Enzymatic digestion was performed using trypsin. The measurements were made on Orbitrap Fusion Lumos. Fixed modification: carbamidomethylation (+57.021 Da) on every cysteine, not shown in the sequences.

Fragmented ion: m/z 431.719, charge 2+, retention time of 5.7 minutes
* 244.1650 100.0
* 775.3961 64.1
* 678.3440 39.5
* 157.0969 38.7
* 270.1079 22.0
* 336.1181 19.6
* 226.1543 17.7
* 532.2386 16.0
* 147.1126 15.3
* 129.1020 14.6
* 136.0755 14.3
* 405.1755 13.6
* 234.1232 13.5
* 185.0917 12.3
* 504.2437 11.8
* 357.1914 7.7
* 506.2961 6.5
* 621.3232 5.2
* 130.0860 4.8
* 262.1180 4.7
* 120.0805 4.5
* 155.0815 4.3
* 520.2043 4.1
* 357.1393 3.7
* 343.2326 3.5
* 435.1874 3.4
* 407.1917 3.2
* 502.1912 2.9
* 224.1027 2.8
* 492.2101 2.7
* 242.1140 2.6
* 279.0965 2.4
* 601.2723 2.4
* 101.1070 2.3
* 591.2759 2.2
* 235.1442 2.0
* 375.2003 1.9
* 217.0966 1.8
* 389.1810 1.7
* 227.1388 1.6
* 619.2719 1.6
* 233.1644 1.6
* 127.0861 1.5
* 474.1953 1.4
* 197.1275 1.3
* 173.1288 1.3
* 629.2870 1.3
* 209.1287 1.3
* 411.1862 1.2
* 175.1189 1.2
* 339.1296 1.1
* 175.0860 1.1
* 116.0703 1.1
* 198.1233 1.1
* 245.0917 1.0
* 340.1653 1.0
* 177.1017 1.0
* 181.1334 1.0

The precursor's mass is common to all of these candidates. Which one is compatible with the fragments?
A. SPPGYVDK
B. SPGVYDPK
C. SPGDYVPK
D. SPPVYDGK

Selected: C, SPGDYVPK. How many b and y ions does each candidate match? 4 for A, 9 for B, 12 for C and 4 for D.

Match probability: 0.99
Peaks accounted for: imm K (101.1070), int. PG-28 (127.0861), y1-18 (129.1020), y1-17 (130.0860), imm Y (136.0755), y1 (147.1126), int. PG (155.0815), a2 (157.0969), b2 (185.0917), int. VP (197.1275), b3-18 (224.1027), y2-18 (226.1543), y2-17 (227.1388), b3 (242.1140), y2 (244.1650), int. PGD (270.1079), int. DY (279.0965), int. GDY (336.1181), b4-18 (339.1296), y3 (343.2326), b4 (357.1393), int. GDYV (435.1874), a5 (492.2101), b5-18 (502.1912), y4 (506.2961), b5 (520.2043), int. PGDYV (532.2386), a6 (591.2759), b6 (619.2719), y5 (621.3232), int. PGDYVP (629.2870), y6 (678.3440), y7 (775.3961)